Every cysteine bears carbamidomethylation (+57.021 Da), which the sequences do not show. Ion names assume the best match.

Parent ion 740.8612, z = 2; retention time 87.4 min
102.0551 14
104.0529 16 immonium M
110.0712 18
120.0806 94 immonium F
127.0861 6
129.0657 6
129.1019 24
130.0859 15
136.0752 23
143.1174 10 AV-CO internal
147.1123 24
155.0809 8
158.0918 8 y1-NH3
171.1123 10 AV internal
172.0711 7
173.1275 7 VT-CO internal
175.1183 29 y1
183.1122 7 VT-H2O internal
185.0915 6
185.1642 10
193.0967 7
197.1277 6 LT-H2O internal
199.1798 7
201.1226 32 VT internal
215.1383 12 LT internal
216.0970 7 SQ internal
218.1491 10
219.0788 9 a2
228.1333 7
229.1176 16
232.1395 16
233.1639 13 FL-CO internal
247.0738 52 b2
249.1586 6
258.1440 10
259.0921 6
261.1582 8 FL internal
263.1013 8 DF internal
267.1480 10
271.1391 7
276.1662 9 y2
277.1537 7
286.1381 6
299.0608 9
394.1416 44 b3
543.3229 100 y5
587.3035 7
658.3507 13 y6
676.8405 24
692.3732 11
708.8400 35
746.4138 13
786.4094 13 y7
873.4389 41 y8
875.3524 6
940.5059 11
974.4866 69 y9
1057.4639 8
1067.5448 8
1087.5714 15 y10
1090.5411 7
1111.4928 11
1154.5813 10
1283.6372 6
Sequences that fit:
  MDFLTSQDPAVTR: 0.99
Mods: none | Formula: C63H101N17O22S | Share of listed intensity explained: 59% | Bonds covered: 9 of 12 | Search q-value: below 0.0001 | Order not shown by the fragments: M1-D2, P9-V11

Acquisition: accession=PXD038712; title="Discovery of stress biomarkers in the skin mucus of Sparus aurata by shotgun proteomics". This sample is of Sparus aurata origin. Recorded for this sample: material: skin mucus; treatment: hypoxia. The protein sample was treated with trypsin for digestion. Acquired on Q Exactive.